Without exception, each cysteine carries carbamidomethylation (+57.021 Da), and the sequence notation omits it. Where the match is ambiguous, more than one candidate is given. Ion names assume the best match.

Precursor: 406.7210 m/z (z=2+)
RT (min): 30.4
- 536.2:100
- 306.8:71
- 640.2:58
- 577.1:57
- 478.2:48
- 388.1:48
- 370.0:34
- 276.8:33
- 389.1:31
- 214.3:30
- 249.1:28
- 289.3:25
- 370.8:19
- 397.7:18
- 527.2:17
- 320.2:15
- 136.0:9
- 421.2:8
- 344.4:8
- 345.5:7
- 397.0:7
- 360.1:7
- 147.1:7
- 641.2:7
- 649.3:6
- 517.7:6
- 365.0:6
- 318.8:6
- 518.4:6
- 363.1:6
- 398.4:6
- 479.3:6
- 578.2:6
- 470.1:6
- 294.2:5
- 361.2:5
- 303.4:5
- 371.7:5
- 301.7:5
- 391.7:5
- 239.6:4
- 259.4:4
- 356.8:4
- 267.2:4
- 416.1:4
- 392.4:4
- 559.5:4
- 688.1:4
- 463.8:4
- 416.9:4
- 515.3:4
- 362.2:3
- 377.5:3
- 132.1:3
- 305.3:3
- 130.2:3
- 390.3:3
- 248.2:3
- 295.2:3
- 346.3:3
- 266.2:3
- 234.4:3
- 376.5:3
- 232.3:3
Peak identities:
  147.1 y1
  249.1 a2
  276.8 b2
  397.7 precursor-H2O(2+)
  536.2 y5
Ranked matches:
* EFGGKFK	fairly high
Calculated monoisotopic mass: 811.4228 Da | Precursor error: +5.7 ppm | Matched intensity: 22% | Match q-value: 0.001 | Neutral mass: 811.427 Da | Residues whose order the peaks leave open: E1-F2, G3-F6

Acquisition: Proteins were digested with trypsin. Run on LTQ Orbitrap, fragmented with CID. Fragment masses are of low resolution, good to about 0.5 m/z.